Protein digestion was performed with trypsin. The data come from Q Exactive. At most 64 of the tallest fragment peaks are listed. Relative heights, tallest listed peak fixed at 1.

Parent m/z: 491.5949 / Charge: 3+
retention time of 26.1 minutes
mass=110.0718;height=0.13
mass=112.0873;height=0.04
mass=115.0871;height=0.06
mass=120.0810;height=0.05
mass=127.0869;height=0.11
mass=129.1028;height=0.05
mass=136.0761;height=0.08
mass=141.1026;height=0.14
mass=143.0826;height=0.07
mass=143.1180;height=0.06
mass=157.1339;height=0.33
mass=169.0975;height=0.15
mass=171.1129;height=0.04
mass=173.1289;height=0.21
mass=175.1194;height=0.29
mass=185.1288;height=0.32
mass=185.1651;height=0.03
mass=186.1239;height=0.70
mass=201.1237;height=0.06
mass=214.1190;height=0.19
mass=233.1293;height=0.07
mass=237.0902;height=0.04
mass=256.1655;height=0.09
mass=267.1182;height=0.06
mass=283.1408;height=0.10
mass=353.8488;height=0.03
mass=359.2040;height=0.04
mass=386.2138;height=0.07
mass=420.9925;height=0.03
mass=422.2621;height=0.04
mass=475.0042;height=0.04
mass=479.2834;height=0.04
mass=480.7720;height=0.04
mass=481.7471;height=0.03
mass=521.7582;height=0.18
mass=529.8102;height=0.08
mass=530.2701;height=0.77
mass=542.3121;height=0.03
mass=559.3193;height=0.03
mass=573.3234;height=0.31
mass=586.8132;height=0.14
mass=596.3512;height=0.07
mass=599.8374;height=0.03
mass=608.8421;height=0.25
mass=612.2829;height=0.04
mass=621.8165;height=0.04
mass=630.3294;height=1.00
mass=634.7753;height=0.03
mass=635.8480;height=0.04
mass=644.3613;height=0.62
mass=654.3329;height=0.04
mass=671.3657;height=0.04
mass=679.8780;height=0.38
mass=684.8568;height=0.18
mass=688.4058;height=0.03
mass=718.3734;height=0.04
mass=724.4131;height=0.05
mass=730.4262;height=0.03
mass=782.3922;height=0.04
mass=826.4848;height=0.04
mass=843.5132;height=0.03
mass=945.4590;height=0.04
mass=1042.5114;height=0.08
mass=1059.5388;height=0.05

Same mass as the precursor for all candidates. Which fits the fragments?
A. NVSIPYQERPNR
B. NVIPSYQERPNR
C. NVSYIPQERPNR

Candidate A: NVSIPYQERPNR.

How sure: 0.90
Labelled peaks: 112.0873 is imm R-17, 136.0761 is imm Y, 173.1289 is internal SI-28, 175.1194 is y1, 186.1239 is a2, 201.1237 is internal SI, 214.1190 is b2, 283.1408 is b3-18, 386.2138 is y3, 481.7471 is y7(2+), 521.7582 is y8-17(2+), 530.2701 is y8(2+), 542.3121 is y4, 586.8132 is y9(2+), 621.8165 is y10-17(2+), 630.3294 is y10(2+), 654.3329 is y5-17, 671.3657 is y5, 782.3922 is y6-17, 945.4590 is y7-17, 1042.5114 is y8-17, 1059.5388 is y8